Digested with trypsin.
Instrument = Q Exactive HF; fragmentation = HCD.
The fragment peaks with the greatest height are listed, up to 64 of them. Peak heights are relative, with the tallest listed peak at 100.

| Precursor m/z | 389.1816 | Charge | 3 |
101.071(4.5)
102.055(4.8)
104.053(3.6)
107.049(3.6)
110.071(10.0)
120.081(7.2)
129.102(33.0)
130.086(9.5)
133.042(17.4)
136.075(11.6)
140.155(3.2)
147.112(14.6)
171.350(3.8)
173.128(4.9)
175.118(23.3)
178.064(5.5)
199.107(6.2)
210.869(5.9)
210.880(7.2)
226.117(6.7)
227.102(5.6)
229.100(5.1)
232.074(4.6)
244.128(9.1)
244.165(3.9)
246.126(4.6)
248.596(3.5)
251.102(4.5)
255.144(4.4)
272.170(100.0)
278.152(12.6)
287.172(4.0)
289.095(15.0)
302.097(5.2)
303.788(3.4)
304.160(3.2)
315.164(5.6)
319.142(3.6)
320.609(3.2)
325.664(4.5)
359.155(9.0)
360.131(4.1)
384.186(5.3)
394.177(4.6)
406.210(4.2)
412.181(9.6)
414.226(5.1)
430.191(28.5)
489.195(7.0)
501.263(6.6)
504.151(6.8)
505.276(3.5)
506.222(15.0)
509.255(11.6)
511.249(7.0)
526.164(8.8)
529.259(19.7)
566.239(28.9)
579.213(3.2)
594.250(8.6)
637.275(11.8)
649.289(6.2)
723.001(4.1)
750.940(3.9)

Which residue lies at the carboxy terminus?
Lysine [K].

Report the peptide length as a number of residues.
Length: 10 residues.

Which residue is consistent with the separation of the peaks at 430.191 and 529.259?
Peak-to-peak difference 99.068; matches valine (V), residue mass 99.068.

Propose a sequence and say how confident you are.
1) KDADVAC(+57.02)QMK: 99%

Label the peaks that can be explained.
Q immonium: 101.071
M immonium: 104.053
y_1-H2O+: 129.102
y_1-NH3+: 130.086
C(cam) immonium: 133.042
y_1+: 147.112
b_2-H2O+: 226.117
b_2-NH3+: 227.102
b_2+: 244.128
y_2+: 278.152
a_3+: 287.172
DAD internal: 302.097
b_3+: 315.164
y_5++: 319.142
AC(+57.02)Q internal: 360.131
y_3+: 406.210
b_4-H2O+: 412.181
b_4+: 430.191
a_5+: 501.263
b_5-H2O+: 511.249
b_5+: 529.259
y_4+: 566.239
y_5+: 637.275

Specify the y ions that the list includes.
y1, y2, y3, y4 and y5.